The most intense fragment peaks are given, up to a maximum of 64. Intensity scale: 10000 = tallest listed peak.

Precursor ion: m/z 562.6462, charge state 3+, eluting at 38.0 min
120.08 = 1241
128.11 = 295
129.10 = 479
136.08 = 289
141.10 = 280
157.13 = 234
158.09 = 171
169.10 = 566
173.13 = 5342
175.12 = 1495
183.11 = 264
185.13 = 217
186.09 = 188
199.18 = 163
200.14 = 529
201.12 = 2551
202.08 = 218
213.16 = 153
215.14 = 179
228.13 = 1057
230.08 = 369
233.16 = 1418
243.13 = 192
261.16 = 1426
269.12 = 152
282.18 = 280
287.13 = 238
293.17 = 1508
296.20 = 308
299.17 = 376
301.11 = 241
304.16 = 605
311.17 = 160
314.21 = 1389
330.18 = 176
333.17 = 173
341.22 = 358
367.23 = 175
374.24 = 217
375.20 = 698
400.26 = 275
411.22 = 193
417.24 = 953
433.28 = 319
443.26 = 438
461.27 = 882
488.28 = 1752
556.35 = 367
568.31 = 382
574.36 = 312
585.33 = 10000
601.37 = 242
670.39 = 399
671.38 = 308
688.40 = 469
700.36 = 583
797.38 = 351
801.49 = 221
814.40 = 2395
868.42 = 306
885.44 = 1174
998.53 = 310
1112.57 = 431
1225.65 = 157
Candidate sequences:
#1 TVLFINLANDPAIER, 0.99
Molecular formula: C76H124N20O23; Calculated monoisotopic mass: 1684.9148 Da; Backbone bonds with an ion: 13 of 14; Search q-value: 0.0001; Measured neutral mass: 1684.917 Da; Order not shown by the fragments: T1-V2
Marked peaks: {"120.08": "immonium F", "141.10": "int(PA-CO)", "157.13": "int(LA-CO)", "158.09": "y1-NH3", "169.10": "int(PA)", "173.13": "a2", "175.12": "y1", "183.11": "b2-H2O", "185.13": "int(LA)", "186.09": "int(AN)", "200.14": "int(IN-CO)", "201.12": "b2", "202.08": "int(ND-CO)", "213.16": "int(VL)", "215.14": "int(IE-CO)", "228.13": "int(IN)", "230.08": "int(ND)", "233.16": "int(LF-CO)", "243.13": "int(IE)", "261.16": "int(LF)", "282.18": "int(PAI)", "287.13": "y2-NH3", "293.17": "y5++", "296.20": "b3-H2O", "299.17": "int(NLA)", "301.11": "int(AND)", "304.16": "y2", "314.21": "b3", "341.22": "int(INL)", "374.24": "int(LFI)", "375.20": "int(FIN)", "411.22": "int(PAIE)", "417.24": "y3", "433.28": "a4", "443.26": "b4-H2O", "461.27": "b4", "488.28": "y4", "556.35": "b5-H2O", "568.31": "y5-NH3", "574.36": "b5", "585.33": "y5", "670.39": "b6-H2O", "671.38": "b6-NH3", "688.40": "b6", "700.36": "y6", "797.38": "y7-NH3", "801.49": "b7", "814.40": "y7", "868.42": "y8-NH3", "885.44": "y8", "998.53": "y9", "1112.57": "y10", "1225.65": "y11"}

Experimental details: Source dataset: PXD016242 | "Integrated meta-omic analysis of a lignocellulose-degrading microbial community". Experimental condition: organism: SEM1b microbial consortium (Ruminiclostridium thermocellum, Coprothermobacter proteolyticus, Methanothermobacter thermautotrophicus and others); material: cells from culture; medium: spruce cellulose medium; time: 18 h. Proteolytic enzyme: trypsin. Recorded with HCD fragmentation (instrument: Q Exactive).